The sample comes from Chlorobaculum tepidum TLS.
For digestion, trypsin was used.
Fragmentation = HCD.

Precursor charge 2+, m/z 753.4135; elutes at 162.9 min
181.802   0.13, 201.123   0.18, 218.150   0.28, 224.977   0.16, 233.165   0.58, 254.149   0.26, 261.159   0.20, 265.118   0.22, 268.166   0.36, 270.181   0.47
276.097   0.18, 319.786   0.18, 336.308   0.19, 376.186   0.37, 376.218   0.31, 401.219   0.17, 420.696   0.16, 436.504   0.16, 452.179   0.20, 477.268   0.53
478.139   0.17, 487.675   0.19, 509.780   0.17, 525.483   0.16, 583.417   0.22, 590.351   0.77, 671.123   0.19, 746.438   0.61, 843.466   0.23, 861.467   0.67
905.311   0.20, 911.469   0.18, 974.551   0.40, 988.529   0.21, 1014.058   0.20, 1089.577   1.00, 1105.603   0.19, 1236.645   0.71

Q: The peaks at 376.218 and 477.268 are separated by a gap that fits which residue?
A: The gap comes to 101.050. The residue that fits is threonine (T), residue mass 101.048.

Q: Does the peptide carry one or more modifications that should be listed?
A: No, none to report.

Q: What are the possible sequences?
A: GVIFDLDGVITGTAK [99%]

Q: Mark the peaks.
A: y2-NH3 201.12 | y2 218.15 | internal IF-CO 233.17 | internal IF 261.16 | b3 270.18 | internal IFD 376.19 | y4 376.22 | y5 477.27 | y6 590.35 | y8 746.44 | y9 861.47 | y10 974.55 | y11 1089.58 | y12 1236.65

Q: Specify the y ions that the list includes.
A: y2, y4, y5, y6, y8, y9, y10, y11 and y12.

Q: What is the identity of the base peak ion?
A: That peak, m/z 1089.577, is y11: the last 11 residues (DLDGVITGTAK), charge 1+.

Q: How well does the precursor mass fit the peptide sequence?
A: The computed m/z is 753.4141; the error is therefore -0.8 ppm.